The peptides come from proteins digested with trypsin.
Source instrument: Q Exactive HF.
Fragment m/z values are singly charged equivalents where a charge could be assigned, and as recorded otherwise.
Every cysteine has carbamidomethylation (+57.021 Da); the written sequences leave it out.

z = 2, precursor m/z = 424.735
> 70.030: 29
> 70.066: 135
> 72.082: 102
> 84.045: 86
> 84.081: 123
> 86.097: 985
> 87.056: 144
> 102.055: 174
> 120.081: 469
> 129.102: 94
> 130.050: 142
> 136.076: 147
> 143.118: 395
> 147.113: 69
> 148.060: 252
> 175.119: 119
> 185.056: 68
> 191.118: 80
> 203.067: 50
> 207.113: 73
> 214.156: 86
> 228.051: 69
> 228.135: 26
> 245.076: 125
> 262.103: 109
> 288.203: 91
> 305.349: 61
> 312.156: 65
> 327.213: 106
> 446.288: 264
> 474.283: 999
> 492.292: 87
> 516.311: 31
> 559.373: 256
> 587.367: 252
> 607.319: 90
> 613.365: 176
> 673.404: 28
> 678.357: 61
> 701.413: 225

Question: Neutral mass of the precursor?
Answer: M = (m/z − 1.00728) × 2 = 847.455 Da.

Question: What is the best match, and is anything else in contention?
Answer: {"RLGFLNE": 0.90}

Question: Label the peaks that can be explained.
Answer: 474.283 b4+, 86.097 immonium L/I, 120.081 immonium F, 446.288 a4+, 559.373 a5+, 148.060 y1+, 587.367 b5+, 701.413 b6+, 102.055 immonium E, 87.056 immonium N, 130.050 y1-H2O+, 245.076 y2-NH3+, 262.103 y2+, 327.213 b3+, 84.045 immonium E-H2O, 228.135 LN internal

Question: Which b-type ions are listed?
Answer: b3, b4, b5 and b6.

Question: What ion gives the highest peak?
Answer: The peak at m/z 474.283 is b4+: the first 4 residues (RLGF), charge 1+.